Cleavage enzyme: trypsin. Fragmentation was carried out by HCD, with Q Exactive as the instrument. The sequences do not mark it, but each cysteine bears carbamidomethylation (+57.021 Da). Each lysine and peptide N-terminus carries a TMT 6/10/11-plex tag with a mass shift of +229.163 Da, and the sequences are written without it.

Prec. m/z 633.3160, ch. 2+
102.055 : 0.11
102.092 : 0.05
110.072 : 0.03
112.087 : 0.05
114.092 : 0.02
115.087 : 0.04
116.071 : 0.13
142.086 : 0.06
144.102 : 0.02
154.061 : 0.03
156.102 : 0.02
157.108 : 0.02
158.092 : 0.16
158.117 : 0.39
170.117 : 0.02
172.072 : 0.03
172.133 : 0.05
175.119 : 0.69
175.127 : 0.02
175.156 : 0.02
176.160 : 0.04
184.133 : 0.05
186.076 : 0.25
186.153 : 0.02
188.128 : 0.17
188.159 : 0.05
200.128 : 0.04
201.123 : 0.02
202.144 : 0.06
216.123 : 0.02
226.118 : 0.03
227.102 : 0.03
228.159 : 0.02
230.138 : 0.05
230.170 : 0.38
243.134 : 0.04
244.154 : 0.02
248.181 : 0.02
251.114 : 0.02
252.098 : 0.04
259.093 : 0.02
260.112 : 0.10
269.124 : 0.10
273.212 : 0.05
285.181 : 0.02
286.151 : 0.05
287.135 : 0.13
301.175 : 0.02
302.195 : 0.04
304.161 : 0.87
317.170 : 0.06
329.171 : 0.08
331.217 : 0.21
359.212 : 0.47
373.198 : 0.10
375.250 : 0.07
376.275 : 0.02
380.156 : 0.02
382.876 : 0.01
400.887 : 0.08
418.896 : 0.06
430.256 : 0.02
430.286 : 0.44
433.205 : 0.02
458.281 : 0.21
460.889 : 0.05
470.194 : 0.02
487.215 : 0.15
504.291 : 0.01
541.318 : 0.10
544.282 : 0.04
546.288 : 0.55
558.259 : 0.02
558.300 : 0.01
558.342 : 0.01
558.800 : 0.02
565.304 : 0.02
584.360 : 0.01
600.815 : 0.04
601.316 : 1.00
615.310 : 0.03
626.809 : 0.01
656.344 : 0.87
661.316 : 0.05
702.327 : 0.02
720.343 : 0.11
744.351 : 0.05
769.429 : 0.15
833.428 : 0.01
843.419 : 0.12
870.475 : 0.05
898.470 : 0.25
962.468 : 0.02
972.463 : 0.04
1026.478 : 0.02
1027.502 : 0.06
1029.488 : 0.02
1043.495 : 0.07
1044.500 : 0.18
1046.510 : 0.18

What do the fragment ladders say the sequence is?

The neutral mass calculated from the precursor m/z 633.3160 and charge 2+ is 1264.617 Da.

For the y series, read from the C-terminus and start from water plus a proton (19.018):
y1 175.119: +156.101 = R
y2 304.161: +129.042 = E
y3 433.205: +129.044 = E
y4 546.288: +113.083 = L/I
y5 661.316: +115.028 = D
From the last y ion up to MH+: 604.31 = unidentified residues

Reading from the N-terminal end, the b series starts at a proton (1.007):
b1 359.212: +358.205 = E with the terminal +229.16
b2 458.281: +99.069 = V
b4 720.343: +262.062 = possibly D + M(+15.99), or M + M
b5 833.428: +113.085 = L/I
b6 962.468: +129.040 = E
Subtract the last b ion from the whole peptide (MH+, less water): 285.15 = possibly E + R, or V + W

From b 458.281, y 661.316 and the neutral mass: 147.04 = M(+15.99)

Match = EVM(+15.99)DLEER, mass (calc.) = 1264.617 Da. The steps do not tell L from I, so the letters chosen there are not shown by the ladders.

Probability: 0.99
Peak identities: 102.055: imm. E; 112.087: imm. R-17; 157.108: y1-18; 158.092: y1-17; 175.119: y1; 230.170: cleaved tag; 286.151: y2-18; 287.135: y2-17; 304.161: y2; 331.217: a1; 359.212: b1; 430.286: a2; 433.205: y3; 458.281: b2; 541.318: b3-64; 546.288: y4; 601.316: parent-64^2; 656.344: b4-64; 661.316: y5; 702.327: b4-18; 720.343: b4; 744.351: y6-64; 769.429: b5-64; 833.428: b5; 843.419: y7-64; 898.470: b6-64; 962.468: b6